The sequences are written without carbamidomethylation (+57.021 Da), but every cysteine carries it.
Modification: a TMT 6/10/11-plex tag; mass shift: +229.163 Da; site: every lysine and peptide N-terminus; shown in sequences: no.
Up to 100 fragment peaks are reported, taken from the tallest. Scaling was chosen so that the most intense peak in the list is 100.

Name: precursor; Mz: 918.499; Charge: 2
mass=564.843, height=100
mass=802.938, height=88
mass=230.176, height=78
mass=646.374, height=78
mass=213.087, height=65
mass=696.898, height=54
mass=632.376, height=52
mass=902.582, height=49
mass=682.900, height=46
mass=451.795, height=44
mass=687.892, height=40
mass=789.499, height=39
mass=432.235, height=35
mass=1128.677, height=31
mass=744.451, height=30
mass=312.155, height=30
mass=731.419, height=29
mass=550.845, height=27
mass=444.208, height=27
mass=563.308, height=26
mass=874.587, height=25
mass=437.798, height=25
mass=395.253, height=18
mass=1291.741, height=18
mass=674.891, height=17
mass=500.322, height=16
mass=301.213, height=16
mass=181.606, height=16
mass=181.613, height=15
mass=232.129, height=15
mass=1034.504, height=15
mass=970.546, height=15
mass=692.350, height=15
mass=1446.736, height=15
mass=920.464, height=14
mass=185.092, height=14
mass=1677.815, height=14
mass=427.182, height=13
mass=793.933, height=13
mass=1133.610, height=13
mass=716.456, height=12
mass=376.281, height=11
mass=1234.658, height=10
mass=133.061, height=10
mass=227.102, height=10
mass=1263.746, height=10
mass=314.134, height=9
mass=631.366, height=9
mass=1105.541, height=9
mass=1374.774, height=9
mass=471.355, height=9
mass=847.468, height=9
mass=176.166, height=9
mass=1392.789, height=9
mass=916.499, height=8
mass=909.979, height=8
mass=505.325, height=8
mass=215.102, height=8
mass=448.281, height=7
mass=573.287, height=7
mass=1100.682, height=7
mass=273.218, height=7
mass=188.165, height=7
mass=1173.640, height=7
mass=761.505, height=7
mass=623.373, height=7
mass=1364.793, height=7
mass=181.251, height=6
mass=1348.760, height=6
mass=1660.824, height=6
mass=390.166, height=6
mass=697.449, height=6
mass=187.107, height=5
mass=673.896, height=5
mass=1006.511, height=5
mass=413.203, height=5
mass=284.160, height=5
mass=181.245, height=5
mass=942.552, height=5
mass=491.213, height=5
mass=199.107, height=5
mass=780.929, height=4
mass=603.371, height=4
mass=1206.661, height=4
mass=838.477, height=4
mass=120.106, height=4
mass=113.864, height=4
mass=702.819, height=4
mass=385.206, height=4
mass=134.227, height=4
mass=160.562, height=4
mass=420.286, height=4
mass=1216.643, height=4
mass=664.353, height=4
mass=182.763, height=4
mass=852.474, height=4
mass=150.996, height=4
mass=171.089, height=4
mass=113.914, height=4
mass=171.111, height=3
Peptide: SDKLPEYTPDVN
Chance of being right: 0.99
Also possible: n/a
Elemental formula: C76[13C]8H132N16[15N]2O27 | Matched intensity: 42% | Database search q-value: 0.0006 | From protein: Glycerophosphodiester phosphodiesterase, periplasmic (glpQ, P09394) | Protein positions: 317-328 | Order taken from the database: S1-D2, P5-E6, P9-D10
Identified fragments:
133.061: y1
215.102: y2-NH3
232.129: y2
427.182: y4-NH3
432.235: b2
444.208: y4
564.843: b6^2
646.374: b7^2
687.892: b8-H2O^2
696.898: b8^2
697.449: int. KLPE
761.505: a3
789.499: b3
793.933: b10-H2O^2
802.938: b10^2
852.474: b11^2
874.587: a4
902.582: b4
909.979: prec-NH3^2
1100.682: a6
1128.677: b6
1263.746: a7
1291.741: b7
1364.793: a8
1374.774: b8-H2O
1392.789: b8

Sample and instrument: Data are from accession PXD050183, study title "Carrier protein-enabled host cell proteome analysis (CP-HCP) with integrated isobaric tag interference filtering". The sample is from Escherichia coli. Recorded for this sample: strain: DH5-alpha; material: cell lysate digest; medium: LB broth. enzyme=trypsin. Fragmentation by HCD; spectra measured on Orbitrap Fusion.